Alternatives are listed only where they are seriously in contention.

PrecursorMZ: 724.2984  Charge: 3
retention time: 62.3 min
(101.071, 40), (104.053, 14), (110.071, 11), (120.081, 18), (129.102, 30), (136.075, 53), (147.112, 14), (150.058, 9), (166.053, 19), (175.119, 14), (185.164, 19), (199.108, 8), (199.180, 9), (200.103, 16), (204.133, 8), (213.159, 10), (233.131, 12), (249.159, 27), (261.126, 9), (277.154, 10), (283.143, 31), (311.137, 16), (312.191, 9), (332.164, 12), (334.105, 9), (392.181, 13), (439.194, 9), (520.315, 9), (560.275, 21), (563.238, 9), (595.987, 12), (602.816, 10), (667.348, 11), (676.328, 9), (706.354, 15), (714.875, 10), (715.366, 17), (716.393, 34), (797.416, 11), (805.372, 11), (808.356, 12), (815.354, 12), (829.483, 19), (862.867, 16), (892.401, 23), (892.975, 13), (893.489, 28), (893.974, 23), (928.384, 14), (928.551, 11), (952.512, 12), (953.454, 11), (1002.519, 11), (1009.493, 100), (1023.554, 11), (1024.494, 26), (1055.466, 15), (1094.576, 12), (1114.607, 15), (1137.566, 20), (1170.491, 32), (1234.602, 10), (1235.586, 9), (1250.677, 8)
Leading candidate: KEDKPEM[Oxidation]PMGAPGMGGMGGMM[Oxidation] (10%); else KEDKPEM[Oxidation]PMGAPGMGGMGGM[Oxidation]M (10%); else KEDKPEMPM[Oxidation]GAPGMGGMGGMM[Oxidation] (5%); else KEDKPEM[Oxidation]PMGAPGMGGM[Oxidation]GGMM (5%)
Explained peaks (first sequence): 104.05 (imm M); 166.05 (y1); 815.35 (b16++); 953.45 (b8-H2O)
Probably mixed in: IYDYSELSDADR/2 at m/z 723.82, with 175.12 (y1); 277.15 (b2); 392.18 (b3); 563.24 (y5); 676.33 (y6); 805.37 (y7); 892.40 (y8); 1055.47 (y9); 1170.49 (y10)

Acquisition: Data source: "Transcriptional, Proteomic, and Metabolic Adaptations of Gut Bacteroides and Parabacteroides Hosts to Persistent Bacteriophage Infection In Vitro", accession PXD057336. Peptides were generated by digestion with trypsin. For these measurements the instrument was Orbitrap Exploris 480 and fragmentation was done by HCD.